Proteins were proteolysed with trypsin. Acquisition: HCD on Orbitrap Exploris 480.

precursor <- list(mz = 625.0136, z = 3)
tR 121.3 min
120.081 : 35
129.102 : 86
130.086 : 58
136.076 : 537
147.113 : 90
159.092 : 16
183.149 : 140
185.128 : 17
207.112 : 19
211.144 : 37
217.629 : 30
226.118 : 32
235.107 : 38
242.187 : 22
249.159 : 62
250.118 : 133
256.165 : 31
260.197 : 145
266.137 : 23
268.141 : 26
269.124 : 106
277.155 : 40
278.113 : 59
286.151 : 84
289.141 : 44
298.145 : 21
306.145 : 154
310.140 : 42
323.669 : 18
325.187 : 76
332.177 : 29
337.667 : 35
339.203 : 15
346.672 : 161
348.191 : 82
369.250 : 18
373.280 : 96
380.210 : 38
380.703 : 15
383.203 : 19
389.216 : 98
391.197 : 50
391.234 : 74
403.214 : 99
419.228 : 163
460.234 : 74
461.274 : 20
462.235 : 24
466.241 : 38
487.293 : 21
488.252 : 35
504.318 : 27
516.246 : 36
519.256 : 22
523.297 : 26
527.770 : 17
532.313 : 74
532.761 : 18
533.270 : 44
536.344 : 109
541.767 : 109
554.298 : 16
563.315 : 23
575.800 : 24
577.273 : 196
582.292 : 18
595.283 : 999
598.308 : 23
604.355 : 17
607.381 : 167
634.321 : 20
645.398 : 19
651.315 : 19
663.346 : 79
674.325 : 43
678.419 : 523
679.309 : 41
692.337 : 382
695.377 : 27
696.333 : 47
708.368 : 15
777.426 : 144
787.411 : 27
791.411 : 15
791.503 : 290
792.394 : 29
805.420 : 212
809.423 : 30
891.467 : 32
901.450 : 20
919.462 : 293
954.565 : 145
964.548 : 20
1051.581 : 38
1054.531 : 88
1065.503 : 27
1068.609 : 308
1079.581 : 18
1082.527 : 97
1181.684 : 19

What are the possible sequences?
ERPPDPINYLAAYLLK
Assignment confidence: very high

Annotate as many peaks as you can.
y1-H2O = 129.102, y1-NH3 = 130.086, immonium Y = 136.076, y1 = 147.113, int PI-CO = 183.149, int LA = 185.128, int AY-CO = 207.112, int PI = 211.144, int AY = 235.107, y2-H2O = 242.187, int YL-CO = 249.159, int NY-CO = 250.118, int LAA = 256.165, y2 = 260.197, b2-H2O = 268.141, b2-NH3 = 269.124, int YL = 277.155, int NY = 278.113, b2 = 286.151, b5-H2O++ = 289.141, b5++ = 298.145, int AAY = 306.145, int PPD = 310.140, int PIN = 325.187, b6-H2O++ = 337.667, b6++ = 346.672, int YLA = 348.191, y3 = 373.280, b3 = 383.203, int INY = 391.197, b7++ = 403.214, int YLAA = 419.228, b8++ = 460.234, int AYLL = 461.274, int NYLA = 462.235, int RPPD = 466.241, int PINY = 488.252, b9-H2O++ = 532.761, y4 = 536.344, b9++ = 541.767, b5-H2O = 577.273, b5 = 595.283, b10++ = 598.308, y5 = 607.381, int PPDPIN = 634.321, b6-H2O = 674.325, y6 = 678.419, b6 = 692.337, a7 = 777.426, b7-H2O = 787.411, y7 = 791.503, b7 = 805.420, a8 = 891.467, b8-H2O = 901.450, b8 = 919.462, y8 = 954.565, y9-NH3 = 1051.581, a9 = 1054.531, b9-NH3 = 1065.503, y9 = 1068.609, b9 = 1082.527, y10 = 1181.684

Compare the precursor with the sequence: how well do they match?
Referenced to the computed m/z of 625.0121, the error is +2.4 ppm.